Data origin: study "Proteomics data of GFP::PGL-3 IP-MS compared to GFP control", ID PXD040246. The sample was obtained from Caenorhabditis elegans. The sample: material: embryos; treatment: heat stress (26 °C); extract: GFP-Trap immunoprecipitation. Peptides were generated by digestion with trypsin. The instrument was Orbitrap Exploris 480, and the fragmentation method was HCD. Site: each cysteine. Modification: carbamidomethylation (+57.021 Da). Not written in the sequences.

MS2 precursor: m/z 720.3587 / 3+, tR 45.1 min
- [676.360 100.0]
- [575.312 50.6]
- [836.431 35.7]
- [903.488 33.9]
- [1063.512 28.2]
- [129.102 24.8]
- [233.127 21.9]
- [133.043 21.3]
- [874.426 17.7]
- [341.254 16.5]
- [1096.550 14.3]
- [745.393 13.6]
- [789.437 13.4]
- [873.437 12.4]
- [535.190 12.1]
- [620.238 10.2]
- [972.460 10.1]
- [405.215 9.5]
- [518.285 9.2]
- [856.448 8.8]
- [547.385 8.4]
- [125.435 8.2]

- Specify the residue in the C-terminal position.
  The residue is arginine (R).

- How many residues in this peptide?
  It contains 18 residues.

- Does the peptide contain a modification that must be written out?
  Modifications to report: none.

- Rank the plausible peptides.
  KIVSFTCPYCNITGLTER (confidence 0.99)

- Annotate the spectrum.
  133.04 -> imm. C(cam) | 341.25 -> b3 | 405.22 -> y3 | 518.29 -> y4 | 575.31 -> y5 | 676.36 -> y6 | 789.44 -> y7 | 836.43 -> b7 | 903.49 -> y8 | 1063.51 -> y9 | 1096.55 -> b9

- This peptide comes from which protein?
  E3 ubiquitin-protein ligase kcmf-1 (kcmf-1, P34664), residues 90 to 107.

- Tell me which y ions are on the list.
  y3, y4, y5, y6, y7, y8 and y9.

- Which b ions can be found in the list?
  b3, b7 and b9.